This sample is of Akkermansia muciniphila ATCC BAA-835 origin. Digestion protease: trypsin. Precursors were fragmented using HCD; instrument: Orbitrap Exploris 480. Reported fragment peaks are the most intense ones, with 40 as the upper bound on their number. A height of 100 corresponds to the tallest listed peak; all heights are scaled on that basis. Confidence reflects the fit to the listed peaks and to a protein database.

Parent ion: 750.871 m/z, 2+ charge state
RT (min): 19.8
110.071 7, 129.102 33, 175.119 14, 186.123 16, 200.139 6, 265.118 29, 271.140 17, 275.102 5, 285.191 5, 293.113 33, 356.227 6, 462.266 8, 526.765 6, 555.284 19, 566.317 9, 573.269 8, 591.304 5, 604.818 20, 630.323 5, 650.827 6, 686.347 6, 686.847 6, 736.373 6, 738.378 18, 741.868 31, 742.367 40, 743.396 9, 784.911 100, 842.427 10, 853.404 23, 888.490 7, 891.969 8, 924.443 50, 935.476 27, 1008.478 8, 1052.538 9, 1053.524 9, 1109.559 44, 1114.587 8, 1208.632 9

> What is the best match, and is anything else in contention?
{"EYVGKADFETVSR": "confident"}

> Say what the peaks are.
175.119: y1, 186.123: internal-GK, 200.139: internal-KA, 265.118: a2, 275.102: b2-H2O, 285.191: internal-VGK, 293.113: b2, 356.227: internal-VGKA, 462.266: y4, 526.765: y9²⁺, 555.284: y10²⁺, 591.304: y5, 604.818: y11²⁺, 630.323: b6-H2O, 686.347: y12²⁺, 686.847: y12²⁺ 13C, 738.378: y6, 741.868: precursor-H2O²⁺, 742.367: precursor-H2O²⁺ 13C, 853.404: y7, 924.443: y8, 1052.538: y9, 1109.559: y10, 1208.632: y11